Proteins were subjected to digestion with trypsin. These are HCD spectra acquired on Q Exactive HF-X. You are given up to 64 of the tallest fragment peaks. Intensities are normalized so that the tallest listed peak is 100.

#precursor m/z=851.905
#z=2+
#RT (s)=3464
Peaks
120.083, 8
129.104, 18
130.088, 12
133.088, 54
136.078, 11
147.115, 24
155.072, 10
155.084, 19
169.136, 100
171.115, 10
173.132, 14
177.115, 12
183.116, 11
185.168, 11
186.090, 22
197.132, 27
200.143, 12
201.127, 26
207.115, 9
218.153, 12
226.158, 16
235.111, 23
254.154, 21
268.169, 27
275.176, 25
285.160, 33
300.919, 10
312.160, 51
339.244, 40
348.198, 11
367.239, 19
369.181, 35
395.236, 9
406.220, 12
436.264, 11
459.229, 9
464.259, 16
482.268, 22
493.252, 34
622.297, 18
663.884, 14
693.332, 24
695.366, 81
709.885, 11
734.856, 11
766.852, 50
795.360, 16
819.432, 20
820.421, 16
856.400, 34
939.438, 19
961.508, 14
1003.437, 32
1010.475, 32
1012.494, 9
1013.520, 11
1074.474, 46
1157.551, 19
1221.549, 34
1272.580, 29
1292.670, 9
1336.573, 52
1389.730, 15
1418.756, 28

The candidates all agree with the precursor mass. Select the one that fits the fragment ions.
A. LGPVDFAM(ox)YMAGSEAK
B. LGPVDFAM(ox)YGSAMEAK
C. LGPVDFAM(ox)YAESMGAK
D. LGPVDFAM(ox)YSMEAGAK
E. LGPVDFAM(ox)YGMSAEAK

Choice C, LGPVDFAM(ox)YAESMGAK. b and y ions matched to peaks: 15 for A, 15 for B, 18 for C, 16 for D and 15 for E.

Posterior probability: 99%
Annotation: 120.083 imm(F), 129.104 y1-H2O, 130.088 y1-NH3, 136.078 imm(Y), 147.115 y1, 171.115 b2, 200.143 y2-H2O, 201.127 y2-NH3, 218.153 y2, 254.154 GPV internal, 268.169 b3, 275.176 y3, 312.160 PVD internal, 339.244 a4, 367.239 b4, 369.181 GPVD internal, 406.220 y4, 459.229 PVDF internal, 464.259 b5-H2O, 482.268 b5, 493.252 y5, 622.297 y6, 693.332 y7, 734.856 y14-CH4SO++, 766.852 y14++, 795.360 y15++, 856.400 y8, 939.438 y9-CH4SO, 1003.437 y9, 1010.475 b9, 1074.474 y10, 1157.551 y11-CH4SO, 1221.549 y11, 1272.580 y12-CH4SO, 1336.573 y12